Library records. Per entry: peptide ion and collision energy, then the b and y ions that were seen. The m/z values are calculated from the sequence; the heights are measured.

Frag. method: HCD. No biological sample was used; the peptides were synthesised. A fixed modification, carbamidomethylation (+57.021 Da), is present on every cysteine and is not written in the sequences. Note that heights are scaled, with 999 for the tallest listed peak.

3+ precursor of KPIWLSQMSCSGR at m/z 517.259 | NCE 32
175.119 [90][y1] 226.155 [50][b2] 232.140 [50][y2]
240.105 [40][y4++] 283.621 [50][y5++] 319.172 [240][y3]
319.705 [20][b5++] 339.239 [110][b3] 349.141 [30][y6++]
363.221 [30][b6++] 479.203 [400][y4] 525.318 [180][b4]
566.235 [999][y5] 638.402 [260][b5] 697.276 [589][y6]
711.337 [260][y12++] 725.434 [160][b6] 825.334 [80][y7]
853.493 [340][b7] 912.366 [60][y8] 984.534 [40][b8]

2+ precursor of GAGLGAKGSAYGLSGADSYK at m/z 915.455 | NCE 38
129.066 [180][b2] 147.113 [819][y1] 186.087 [579][b3]
299.171 [240][b4] 310.176 [699][y2] 356.193 [200][b5]
397.208 [999][y3] 512.235 [629][y4] 555.325 [110][b7]
583.272 [280][y5] 612.346 [250][b8] 640.294 [579][y6]
699.378 [130][b9] 702.344 [140][y14++] 727.326 [969][y7]
737.862 [30][y15++] 766.373 [70][y16++] 770.416 [170][b10]
840.410 [230][y8] 851.426 [60][y18++] 886.944 [20][y19++]
897.431 [739][y9] 933.479 [130][b11] 990.500 [320][b12]
1060.495 [450][y10] 1103.584 [110][b13] 1131.532 [250][y11]
1190.616 [30][b14] 1218.564 [230][y12] 1275.585 [769][y13]
1318.675 [20][b16] 1403.680 [210][y14] 1433.702 [30][b17]
1474.717 [30][y15] 1531.739 [90][y16]

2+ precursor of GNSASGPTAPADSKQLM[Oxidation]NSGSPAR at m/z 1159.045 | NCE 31
172.072 [67][b2] 175.119 [100][y1] 259.104 [67][b3]
330.141 [33][b4] 343.209 [266][y3] 417.173 [33][b5]
430.241 [67][y4] 474.194 [67][b6] 487.262 [133][y5]
574.294 [166][y6] 672.295 [67][b8] 688.337 [166][y7]
743.332 [300][b9] 787.883 [266][y15++] 823.402 [133][y16++]
835.373 [133][y8] 922.452 [433][y18++] 948.457 [166][y9]
950.963 [333][y19++] 994.479 [333][y20++] 1026.449 [133][b12]
1029.997 [100][y21++] 1073.513 [100][y22++] 1076.515 [166][y10]
1204.610 [67][y11] 1291.642 [433][y12] 1369.634 [67][b15]
1406.669 [100][y13] 1477.706 [100][y14] 1482.718 [33][b16]
1574.759 [999][y15] 1645.796 [100][y16] 1843.897 [33][y18]

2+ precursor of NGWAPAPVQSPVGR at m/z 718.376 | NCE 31
172.072 [30][b2] 175.119 [40][y1] 358.151 [360][b3]
420.240 [160][y8++] 428.262 [30][y4] 429.188 [160][b4]
455.759 [20][y9++] 504.285 [90][y10++] 515.294 [50][y5]
539.804 [50][y11++] 643.352 [50][y6] 839.473 [250][y8]
910.510 [50][y9] 1007.563 [999][y10] 1078.600 [290][y11]

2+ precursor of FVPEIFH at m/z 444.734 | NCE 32
156.077 [999][y1] 247.144 [140][b2] 303.145 [779][y2]
321.666 [809][y5++] 416.229 [280][y3] 545.272 [330][y4]
642.325 [410][y5]

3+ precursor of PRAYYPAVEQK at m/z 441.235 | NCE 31
147.113 [80][y1] 244.634 [50][b4++] 254.161 [100][b2]
275.171 [210][y2] 325.198 [130][b3] 326.166 [20][b5++]
336.190 [340][y6++] 374.692 [90][b6++] 404.214 [130][y3]
488.262 [999][b4] 503.282 [370][y4] 574.320 [410][y5]
651.325 [859][b5] 671.372 [509][y6] 819.415 [90][b7]